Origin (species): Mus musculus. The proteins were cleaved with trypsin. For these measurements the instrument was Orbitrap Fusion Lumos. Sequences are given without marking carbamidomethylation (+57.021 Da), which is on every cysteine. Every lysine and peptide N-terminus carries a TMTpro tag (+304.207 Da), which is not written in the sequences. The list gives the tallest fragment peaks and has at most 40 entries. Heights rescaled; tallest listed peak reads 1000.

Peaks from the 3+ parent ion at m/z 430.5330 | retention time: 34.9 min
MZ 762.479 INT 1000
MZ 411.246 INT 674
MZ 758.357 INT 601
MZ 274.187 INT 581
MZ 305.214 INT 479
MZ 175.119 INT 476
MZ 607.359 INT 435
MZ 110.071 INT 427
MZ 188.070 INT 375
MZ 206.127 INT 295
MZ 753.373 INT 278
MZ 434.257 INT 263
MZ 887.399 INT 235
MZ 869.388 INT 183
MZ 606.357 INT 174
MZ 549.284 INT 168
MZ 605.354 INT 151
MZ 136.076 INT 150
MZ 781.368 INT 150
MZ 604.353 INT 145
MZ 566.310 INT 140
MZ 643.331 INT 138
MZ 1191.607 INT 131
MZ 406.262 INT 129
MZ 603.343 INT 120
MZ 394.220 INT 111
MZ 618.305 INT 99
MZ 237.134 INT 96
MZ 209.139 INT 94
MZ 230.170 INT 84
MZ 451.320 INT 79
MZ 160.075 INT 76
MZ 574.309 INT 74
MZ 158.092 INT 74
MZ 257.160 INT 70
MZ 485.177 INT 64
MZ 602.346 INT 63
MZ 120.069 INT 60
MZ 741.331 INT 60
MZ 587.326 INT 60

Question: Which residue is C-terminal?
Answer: Arginine (R)

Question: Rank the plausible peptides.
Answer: EDS(+79.97)YHVR (confidence 99%)

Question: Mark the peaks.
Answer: imm. H 110.07; imm. Y 136.08; y1-NH3 158.09; y1 175.12; y3++ 206.13; HV-CO internal 209.14; HV internal 237.13; y2-NH3 257.16; y2 274.19; intact tag 305.21; y3-NH3 394.22; a1 406.26; y3 411.25; b1 434.26; b2 549.28; y4 574.31; b3-H3PO4 618.31; y5-H3PO4 643.33; y6-H3PO4 758.36; b4-H3PO4 781.37

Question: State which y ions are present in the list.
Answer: y1, y2, y3 and y4.